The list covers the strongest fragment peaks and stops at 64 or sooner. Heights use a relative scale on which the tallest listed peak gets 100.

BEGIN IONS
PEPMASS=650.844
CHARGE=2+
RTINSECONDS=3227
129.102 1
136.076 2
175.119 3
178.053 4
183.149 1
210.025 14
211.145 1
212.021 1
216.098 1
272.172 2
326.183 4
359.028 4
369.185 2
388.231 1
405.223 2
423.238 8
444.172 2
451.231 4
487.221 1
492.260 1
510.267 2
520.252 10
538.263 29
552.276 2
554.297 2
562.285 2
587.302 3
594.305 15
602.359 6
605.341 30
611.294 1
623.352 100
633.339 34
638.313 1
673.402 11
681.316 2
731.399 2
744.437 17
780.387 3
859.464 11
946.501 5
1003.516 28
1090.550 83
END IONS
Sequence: LPSGSDAATLAAAR
Confidence in the match: firm, 99%
Modifications: none
Calculated monoisotopic mass: 1299.6783 Da
Intensity explained: 41%
Backbone bonds with an ion: 10 of 13
Protein match: Uncharacterized protein (CHLRE_26g756747v5, A0A2K3CN32)
Residues: 159-172
Taxon: Chlamydomonas reinhardtii
Order taken from the database: T9-L10
Fragment assignments: 175.119 [y(1)], 183.149 [a(2)], 211.145 [b(2)], 388.231 [y(4)], 444.172 [int PSGSD], 594.305 [y(13)++], 602.359 [y(6)], 673.402 [y(7)], 681.316 [b(8)-H2O], 744.437 [y(8)], 859.464 [y(9)], 946.501 [y(10)], 1003.516 [y(11)], 1090.550 [y(12)]

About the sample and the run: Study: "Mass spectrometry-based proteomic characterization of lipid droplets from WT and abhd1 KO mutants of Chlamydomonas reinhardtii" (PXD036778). The sample derives from Chlamydomonas reinhardtii. Lipid droplets isolated by sucrose gradient flotation from French-press lysed N-starved cells, detergent and salt washed, trypsin digested, nanoLC-MS/MS on Q Exactive HF, label-free. Conditions of this sample: material: isolated lipid droplets; treatment: nitrogen starvation; genotype: abhd1-1 knockout. Digestion protease: trypsin. These spectra were measured on Q Exactive HF.